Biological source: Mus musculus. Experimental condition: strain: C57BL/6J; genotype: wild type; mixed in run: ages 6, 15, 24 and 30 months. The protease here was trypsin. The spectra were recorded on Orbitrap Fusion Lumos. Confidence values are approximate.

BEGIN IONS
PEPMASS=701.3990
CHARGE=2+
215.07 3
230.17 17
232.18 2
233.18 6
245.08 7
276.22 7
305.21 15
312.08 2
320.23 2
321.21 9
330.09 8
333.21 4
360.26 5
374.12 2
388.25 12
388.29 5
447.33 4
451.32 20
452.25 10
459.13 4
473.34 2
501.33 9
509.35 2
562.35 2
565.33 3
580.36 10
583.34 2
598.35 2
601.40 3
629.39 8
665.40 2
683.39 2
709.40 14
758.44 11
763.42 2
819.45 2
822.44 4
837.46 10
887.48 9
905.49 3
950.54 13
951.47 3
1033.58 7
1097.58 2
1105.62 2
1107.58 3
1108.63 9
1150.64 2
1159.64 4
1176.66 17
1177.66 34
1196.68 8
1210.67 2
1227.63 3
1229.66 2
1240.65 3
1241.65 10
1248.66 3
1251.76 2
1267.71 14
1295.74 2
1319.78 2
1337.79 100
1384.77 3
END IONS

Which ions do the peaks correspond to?
y1 +K[TMTpro] at 451.32; y2 +E at 580.36; y3 +E at 709.40; y6 +GAL at 950.54; b1 +[TMTpro]-M[Oxidation] at 452.25; b5 at 822.44; b6 +E at 951.47; y2-H2O at 562.35; b4-CH4SO at 629.39; b5-CH4SO at 758.44; b6-CH4SO at 887.48; tag ion at 305.21

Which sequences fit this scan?
[TMTpro]-M[Oxidation]GALEEK[TMTpro] (fairly high)

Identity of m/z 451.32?
The annotation at m/z 451.32 is y1, which stands for the last residue (K), charge 1+.

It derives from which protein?
Liprin-alpha-3 (Ppfia3, P60469), residues 453 to 459.